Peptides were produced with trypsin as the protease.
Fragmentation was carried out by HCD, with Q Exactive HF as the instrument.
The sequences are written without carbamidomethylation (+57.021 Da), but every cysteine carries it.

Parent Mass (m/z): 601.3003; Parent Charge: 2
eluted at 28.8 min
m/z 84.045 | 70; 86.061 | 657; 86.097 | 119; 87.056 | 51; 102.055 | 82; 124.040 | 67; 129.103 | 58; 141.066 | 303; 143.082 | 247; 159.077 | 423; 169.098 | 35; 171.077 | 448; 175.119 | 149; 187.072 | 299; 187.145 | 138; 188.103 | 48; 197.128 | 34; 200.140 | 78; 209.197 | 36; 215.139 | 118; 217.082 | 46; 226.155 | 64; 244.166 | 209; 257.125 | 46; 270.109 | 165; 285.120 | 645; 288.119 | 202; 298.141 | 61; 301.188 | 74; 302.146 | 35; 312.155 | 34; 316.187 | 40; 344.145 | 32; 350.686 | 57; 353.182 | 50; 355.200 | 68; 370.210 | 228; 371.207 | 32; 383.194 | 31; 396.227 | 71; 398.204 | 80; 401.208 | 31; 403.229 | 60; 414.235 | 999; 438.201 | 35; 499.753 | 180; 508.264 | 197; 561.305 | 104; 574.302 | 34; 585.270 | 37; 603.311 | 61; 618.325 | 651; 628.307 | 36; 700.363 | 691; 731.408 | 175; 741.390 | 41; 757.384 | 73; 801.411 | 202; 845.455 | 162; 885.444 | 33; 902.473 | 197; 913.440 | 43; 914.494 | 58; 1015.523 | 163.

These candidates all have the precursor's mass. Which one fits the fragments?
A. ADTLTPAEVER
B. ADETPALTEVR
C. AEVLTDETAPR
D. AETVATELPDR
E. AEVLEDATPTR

Answer A: ADTLTPAEVER. The matched b and y ions number 10 for A, 4 for B, 2 for C, 3 for D and 2 for E.

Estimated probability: 90%
What each peak is:
700.363	y6
159.077	a2
187.072	b2
288.119	b3
801.411	y7
270.109	b3-H2O
175.119	y1
86.097	imm. L/I
102.055	imm. E
84.045	imm. E-H2O
603.311	y5
298.141	internal PAE
403.229	y3
914.494	y8
350.686	y6²⁺
316.187	internal TLT
383.194	b4-H2O
401.208	b4